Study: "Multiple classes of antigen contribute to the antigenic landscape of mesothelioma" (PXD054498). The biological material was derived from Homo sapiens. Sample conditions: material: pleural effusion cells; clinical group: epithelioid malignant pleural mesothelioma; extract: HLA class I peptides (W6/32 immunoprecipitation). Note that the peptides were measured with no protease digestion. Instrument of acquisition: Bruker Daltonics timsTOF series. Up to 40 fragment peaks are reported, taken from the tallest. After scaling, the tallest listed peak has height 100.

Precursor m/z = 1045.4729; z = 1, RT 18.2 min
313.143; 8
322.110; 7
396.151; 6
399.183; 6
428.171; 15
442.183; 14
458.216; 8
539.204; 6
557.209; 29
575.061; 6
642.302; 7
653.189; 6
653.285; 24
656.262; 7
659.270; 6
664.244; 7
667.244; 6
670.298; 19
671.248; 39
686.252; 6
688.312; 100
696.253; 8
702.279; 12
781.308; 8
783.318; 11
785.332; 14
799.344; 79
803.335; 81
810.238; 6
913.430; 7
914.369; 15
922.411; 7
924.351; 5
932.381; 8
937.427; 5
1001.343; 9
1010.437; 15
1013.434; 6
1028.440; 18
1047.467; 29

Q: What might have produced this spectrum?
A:
#1 IEDPSQEDL | 0.90

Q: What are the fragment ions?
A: 688.312 -> y6+ | 803.335 -> y7+ | 799.344 -> b7+ | 557.209 -> int PSQED | 670.298 -> b6+ | 1028.440 -> precursor-NH3+ | 914.369 -> b8+ | 428.171 -> int DPSQ | 785.332 -> y7-H2O+ | 932.381 -> y8+ | 642.302 -> a6+

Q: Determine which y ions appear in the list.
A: y6, y7 and y8.